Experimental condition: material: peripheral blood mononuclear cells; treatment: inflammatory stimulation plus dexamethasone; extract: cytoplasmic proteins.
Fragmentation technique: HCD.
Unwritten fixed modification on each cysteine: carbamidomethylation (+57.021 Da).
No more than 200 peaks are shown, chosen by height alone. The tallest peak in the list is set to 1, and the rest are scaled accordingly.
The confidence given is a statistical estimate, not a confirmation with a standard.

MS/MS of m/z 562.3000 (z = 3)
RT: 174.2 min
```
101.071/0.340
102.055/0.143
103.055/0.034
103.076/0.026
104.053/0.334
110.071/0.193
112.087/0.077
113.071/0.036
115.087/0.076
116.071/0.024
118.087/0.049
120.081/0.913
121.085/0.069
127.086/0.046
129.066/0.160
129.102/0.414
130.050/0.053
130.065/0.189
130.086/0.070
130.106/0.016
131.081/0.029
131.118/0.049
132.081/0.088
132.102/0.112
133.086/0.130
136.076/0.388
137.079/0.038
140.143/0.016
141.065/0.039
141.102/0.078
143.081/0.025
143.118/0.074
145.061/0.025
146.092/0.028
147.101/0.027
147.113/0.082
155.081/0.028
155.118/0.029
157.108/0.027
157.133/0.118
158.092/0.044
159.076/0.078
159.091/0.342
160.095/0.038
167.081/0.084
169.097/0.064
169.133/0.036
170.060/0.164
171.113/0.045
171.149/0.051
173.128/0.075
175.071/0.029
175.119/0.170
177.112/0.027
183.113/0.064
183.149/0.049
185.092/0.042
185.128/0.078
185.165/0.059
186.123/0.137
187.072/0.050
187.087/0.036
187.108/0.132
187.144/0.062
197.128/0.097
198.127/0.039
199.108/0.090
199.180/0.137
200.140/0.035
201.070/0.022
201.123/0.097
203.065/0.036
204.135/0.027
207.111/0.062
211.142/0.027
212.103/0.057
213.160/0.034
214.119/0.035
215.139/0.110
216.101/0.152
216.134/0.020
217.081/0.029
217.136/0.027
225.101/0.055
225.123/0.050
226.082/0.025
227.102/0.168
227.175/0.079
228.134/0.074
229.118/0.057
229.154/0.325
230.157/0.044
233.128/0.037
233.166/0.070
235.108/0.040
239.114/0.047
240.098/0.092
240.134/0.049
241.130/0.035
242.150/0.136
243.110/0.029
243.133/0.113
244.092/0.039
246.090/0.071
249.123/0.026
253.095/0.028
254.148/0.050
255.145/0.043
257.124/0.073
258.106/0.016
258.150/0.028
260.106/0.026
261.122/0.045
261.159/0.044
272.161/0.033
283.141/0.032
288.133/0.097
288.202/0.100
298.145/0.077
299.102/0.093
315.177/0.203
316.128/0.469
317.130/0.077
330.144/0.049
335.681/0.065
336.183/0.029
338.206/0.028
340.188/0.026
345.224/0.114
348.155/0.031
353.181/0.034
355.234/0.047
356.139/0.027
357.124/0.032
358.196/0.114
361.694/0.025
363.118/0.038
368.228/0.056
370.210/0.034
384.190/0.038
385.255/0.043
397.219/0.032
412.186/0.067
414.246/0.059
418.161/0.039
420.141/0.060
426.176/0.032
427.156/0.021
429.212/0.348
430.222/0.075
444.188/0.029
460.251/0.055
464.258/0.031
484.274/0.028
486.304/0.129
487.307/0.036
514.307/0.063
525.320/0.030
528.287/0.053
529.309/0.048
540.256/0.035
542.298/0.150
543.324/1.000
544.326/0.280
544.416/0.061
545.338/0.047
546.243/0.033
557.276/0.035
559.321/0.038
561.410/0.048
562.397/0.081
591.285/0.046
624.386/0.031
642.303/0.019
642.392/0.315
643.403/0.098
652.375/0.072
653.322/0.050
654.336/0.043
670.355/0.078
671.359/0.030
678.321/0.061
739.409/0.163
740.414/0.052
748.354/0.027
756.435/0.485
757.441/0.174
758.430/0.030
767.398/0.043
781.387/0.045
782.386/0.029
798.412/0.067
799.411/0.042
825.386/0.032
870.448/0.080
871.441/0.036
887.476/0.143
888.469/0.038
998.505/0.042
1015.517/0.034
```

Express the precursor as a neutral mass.
Neutral mass: 1683.878 Da; formula: (m/z − 1.00728) × 3.

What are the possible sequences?
WELLQQMNVGTRPI (very strong)

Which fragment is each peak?
- y1+, 132.102
- y2+, 229.154
- y3+, 385.255
- y4+, 486.304
- y5+, 543.324
- y6+, 642.392
- y7+, 756.435
- y8+, 887.476
- b2+, 316.128
- b3+, 429.212
- b4+, 542.298
- b5+, 670.355
- b6+, 798.412
- y2-H2O+, 211.142
- y3-NH3+, 368.228
- y6-H2O+, 624.386
- y7-NH3+, 739.409
- y7-NH3++, 370.210
- y8-NH3+, 870.448
- y9-NH3+, 998.505
- b5-NH3+, 653.322
- b6-NH3+, 781.387
- a2+, 288.133
- GTR internal, 315.177
- LLQ internal, 355.234
- VGTR internal, 414.246
- ELLQ internal, 484.274
- imm. Q, 101.071
- imm. E, 102.055
- imm. M, 104.053
- imm. R-NH3, 112.087
- imm. W, 159.091
- imm. W M+1, 160.095
- y2+ M+1, 230.157
- b2+ M+1, 317.130
- y4+ M+1, 487.307
- y5+ M+1, 544.326
- b5+ M+1, 671.359
- y7-NH3+ M+1, 740.414
- y7+ M+1, 757.441
- b6-NH3+ M+1, 782.386
- b6+ M+1, 799.411